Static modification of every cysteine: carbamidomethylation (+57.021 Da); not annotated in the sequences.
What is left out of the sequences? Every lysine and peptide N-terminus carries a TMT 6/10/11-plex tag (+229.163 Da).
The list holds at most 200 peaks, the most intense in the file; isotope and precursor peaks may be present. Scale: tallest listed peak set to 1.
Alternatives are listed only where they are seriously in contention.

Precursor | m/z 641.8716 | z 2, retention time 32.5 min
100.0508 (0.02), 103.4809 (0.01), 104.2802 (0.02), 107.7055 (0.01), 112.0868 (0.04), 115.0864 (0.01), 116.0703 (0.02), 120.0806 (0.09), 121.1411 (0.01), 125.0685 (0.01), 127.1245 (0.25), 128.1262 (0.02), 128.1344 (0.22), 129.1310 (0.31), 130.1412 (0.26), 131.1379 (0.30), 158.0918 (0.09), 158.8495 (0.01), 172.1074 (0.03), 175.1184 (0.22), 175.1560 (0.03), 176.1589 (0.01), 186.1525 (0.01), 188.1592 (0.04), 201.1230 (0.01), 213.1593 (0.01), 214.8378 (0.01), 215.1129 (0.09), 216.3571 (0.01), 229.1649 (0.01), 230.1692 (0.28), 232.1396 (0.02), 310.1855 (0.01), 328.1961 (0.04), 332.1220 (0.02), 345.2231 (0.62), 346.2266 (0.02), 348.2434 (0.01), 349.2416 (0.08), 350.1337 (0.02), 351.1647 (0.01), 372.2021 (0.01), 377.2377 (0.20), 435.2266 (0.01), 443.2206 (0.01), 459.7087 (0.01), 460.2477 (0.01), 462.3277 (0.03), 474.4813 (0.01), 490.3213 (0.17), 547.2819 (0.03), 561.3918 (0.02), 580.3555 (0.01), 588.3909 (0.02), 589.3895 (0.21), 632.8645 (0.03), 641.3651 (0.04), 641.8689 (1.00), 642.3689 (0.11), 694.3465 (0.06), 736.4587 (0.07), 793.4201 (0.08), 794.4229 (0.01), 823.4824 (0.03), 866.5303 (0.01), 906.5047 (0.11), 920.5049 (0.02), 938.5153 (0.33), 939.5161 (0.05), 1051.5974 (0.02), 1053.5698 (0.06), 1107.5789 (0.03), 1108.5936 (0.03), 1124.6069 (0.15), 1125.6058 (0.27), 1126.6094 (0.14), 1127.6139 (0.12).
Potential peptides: {"FLVFSDLGR": "high"}
Molecular formula: C58[13C]4H96N13[15N]O15; Theoretical neutral mass: 1281.7284 Da; Intensity explained: 82%; Bond coverage: 8 of 8; Organism: Gallus gallus
Interpreted peaks: 112.09 immonium R-NH3, 120.08 immonium F, 127.12 tag reporter, 128.13 tag reporter, 128.13 tag reporter, 129.13 tag reporter, 130.14 tag reporter, 131.14 tag reporter, 158.09 y1-NH3, 175.12 y1, 213.16 int(LV), 215.11 y2-NH3, 230.17 whole tag, 232.14 y2, 328.20 y3-NH3, 332.12 int(FSD-H2O), 345.22 y3, 346.23 y3 13C, 349.24 a1, 350.13 int(FSD), 377.24 b1, 443.22 y4-NH3, 460.25 y4, 462.33 a2, 490.32 b2, 547.28 y5, 561.39 a3, 589.39 b3, 632.86 parent-H2O++, 641.87 parent++, 642.37 parent++ 13C, 694.35 y6, 736.46 b4, 793.42 y7, 794.42 y7 13C, 823.48 b5, 906.50 y8, 920.50 b6-H2O, 938.52 b6, 939.52 b6 13C, 1051.60 b7

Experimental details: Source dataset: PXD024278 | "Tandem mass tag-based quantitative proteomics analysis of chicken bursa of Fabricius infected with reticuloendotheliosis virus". The sample material stems from Gallus gallus. Recorded for this sample: strain: specific-pathogen-free chicken; material: bursa of Fabricius; fraction: 5. The digest was prepared with trypsin. Peptides were fragmented with HCD and the spectra were recorded on Q Exactive Plus.